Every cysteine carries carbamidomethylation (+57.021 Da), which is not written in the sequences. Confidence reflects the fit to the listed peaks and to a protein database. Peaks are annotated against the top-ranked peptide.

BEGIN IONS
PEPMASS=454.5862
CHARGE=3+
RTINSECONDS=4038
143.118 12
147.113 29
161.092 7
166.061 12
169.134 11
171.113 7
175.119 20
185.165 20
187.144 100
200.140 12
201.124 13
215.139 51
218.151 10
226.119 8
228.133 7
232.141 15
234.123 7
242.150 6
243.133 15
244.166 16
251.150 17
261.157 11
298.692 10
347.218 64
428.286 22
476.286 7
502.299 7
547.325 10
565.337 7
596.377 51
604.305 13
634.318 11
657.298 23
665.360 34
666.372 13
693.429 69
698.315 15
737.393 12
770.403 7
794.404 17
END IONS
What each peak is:
ion	m/z
a(2)	215.139
y(1)	147.113
b(2)	243.133
b(5)	634.318
y(2)	261.157
Peptide: LEDIYRPTINK
How sure: 90%
Not ruled out: none in contention
Modifications: none | Elemental formula: C61H100N16O19 | Theoretical neutral mass: 1360.7351 Da | Matched intensity: 15% | Bonds covered: 4 of 10 | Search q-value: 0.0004 | Protein match: WD repeat-containing protein 91 (Wdr91, B2RYI0) | Location: 76-86

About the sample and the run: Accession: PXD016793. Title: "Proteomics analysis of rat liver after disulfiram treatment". The analysed material came from Rattus norvegicus. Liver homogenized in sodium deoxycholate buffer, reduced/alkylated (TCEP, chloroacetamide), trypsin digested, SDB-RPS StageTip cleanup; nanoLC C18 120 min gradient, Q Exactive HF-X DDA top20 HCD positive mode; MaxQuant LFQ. Conditions of this sample: strain: Sprague-Dawley; material: liver; treatment: none (standard diet alone); dose: 0 mg/kg body weight; medium: standard diet; time: 12 weeks. Digestion protease: trypsin. The fragmentation method was HCD.